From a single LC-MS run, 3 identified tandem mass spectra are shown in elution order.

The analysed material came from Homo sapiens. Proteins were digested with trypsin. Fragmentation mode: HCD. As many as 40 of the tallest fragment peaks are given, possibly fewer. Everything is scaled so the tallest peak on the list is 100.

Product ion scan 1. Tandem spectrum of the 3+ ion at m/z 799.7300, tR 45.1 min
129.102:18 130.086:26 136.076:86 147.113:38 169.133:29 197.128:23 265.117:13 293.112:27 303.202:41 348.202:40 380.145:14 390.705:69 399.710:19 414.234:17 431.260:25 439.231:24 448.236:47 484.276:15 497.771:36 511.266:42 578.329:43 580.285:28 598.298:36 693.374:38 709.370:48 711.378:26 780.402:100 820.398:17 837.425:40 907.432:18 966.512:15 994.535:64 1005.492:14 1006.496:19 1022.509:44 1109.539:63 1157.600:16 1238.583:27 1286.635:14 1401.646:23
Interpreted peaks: 129.102 is y1-H2O | 130.086 is y1-NH3 | 136.076 is imm. Y | 147.113 is y1 | 169.133 is internal-PV-CO | 197.128 is internal-PV | 265.117 is internal-YE-CO | 293.112 is internal-YE | 303.202 is y3 | 380.145 is internal-YES | 414.234 is y4-NH3 | 431.260 is y4 | 578.329 is y5 | 709.370 is y6 | 820.398 is y7-NH3 | 837.425 is y7 | 1022.509 is y9 | 1109.539 is y10 | 1238.583 is y11 | 1401.646 is y12
Candidate: [Acetyl]-LGHYSLSPVYESGQQMFQGVK
Conf.: strong, 90%
Runners-up: nothing close

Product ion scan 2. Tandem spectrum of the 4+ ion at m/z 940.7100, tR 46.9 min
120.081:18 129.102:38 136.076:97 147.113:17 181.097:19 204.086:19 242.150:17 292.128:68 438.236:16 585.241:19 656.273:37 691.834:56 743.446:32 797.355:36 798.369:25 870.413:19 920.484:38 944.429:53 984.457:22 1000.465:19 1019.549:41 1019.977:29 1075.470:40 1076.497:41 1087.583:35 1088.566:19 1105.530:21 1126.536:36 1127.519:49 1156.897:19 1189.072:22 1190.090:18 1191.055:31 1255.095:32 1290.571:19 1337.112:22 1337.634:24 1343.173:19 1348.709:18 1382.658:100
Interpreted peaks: 120.081 is imm. F | 129.102 is y1-H2O | 136.076 is imm. Y | 147.113 is y1 | 242.150 is internal-IQ | 292.128 is b2 | 438.236 is y3 | 691.834 is y11²⁺ | 743.446 is b6 | 797.355 is y6 | 944.429 is y7 | 1075.470 is y8 | 1087.583 is b9 | 1126.536 is y19²⁺ | 1189.072 is b21²⁺ | 1191.055 is y20²⁺ | 1255.095 is y22²⁺ | 1382.658 is y11
Candidate: YQKPIIQSEYGAETIAGFHQDPPLMFTEEYQK isolated at M+1
Conf.: strong, 90%
Runners-up: nothing close

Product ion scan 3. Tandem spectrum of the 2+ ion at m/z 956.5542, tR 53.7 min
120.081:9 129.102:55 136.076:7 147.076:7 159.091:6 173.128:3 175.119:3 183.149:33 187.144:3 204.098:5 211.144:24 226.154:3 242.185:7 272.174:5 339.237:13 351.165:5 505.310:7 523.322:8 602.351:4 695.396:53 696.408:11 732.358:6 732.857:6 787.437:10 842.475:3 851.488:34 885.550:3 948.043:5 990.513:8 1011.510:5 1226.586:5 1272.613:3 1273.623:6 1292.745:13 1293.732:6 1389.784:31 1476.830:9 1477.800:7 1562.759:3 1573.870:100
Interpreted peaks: 120.081 is imm. F | 136.076 is imm. Y | 175.119 is y1 | 183.149 is a2 | 211.144 is b2 | 226.154 is internal-KP | 242.185 is internal-IK | 339.237 is b3 | 505.310 is b5-H2O | 523.322 is b5 | 695.396 is y13²⁺ | 787.437 is y15²⁺ | 842.475 is y16-H2O²⁺ | 851.488 is y16²⁺ | 885.550 is y9 | 948.043 is p-NH3²⁺ | 1292.745 is y12 | 1293.732 is b12-NH3 | 1389.784 is y13 | 1476.830 is y14 | 1573.870 is y15
Candidate: PIKPSPPYFGLLLASVGR
Conf.: strong, 90%
Runners-up: nothing close